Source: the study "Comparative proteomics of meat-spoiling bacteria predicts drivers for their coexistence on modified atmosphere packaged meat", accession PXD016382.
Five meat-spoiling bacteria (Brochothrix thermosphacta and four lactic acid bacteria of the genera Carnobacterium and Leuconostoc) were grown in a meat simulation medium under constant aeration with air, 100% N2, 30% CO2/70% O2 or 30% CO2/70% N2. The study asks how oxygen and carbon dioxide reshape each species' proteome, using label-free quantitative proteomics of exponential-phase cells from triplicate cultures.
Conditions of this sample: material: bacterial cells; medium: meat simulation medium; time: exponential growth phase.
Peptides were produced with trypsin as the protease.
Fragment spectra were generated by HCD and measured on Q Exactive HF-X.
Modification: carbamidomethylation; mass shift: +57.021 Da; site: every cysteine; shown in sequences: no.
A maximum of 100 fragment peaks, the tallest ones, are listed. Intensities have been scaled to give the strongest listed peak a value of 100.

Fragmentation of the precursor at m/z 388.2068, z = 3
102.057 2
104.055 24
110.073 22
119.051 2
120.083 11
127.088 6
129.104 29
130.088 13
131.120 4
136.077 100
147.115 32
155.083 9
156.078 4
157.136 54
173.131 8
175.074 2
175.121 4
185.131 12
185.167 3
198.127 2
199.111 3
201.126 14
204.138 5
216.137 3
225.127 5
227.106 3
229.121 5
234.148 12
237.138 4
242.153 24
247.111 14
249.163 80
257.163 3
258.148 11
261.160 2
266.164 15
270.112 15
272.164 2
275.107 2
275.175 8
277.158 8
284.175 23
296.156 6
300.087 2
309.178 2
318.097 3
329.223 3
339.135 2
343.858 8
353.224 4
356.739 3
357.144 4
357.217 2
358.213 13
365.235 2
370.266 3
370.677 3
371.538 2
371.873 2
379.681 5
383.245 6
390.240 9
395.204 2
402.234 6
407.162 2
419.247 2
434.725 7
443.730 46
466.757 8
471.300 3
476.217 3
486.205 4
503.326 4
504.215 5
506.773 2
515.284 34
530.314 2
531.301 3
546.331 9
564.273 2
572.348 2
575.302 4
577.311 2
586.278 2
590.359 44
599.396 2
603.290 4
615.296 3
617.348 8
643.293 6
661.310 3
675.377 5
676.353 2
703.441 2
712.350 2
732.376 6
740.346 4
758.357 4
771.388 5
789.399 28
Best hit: YIPGDSFVHK, probability 99%
Calculated monoisotopic mass: 1161.5819 Da
Share of listed intensity explained: 52%
Backbone bonds with an ion: 8 of 9
Residues the ladder does not order: Y1-I2
Explained peaks: y1 (147.12), y2 (284.18), y3 (383.25), y4 (530.31), y5 (617.35), y5++ (309.18), y6 (732.38), y7 (789.40), y7++ (395.20), y8++ (443.73), y8+++ (296.16), b2 (277.16), y1-H2O (129.10), y1-NH3 (130.09), y2-H2O (266.16), y3-H2O (365.24), y7-H2O (771.39), y8-H2O++ (434.73), a2 (249.16), PG-CO internal (127.09), PG internal (155.08), VH internal (237.14), PGD internal (270.11), PGDS internal (357.14), GDSF internal (407.16), PGDSF internal (504.22), PGDSFV internal (603.29), immonium H (110.07), immonium F (120.08), immonium Y (136.08)
Further peaks fit a co-eluting peptide: AISLGVSK (2+, m/z 387.74): b2 (185.13), y2 (234.15), b3 (272.16), y4 (390.24), y5 (503.33), y6 (590.36), y7 (703.44)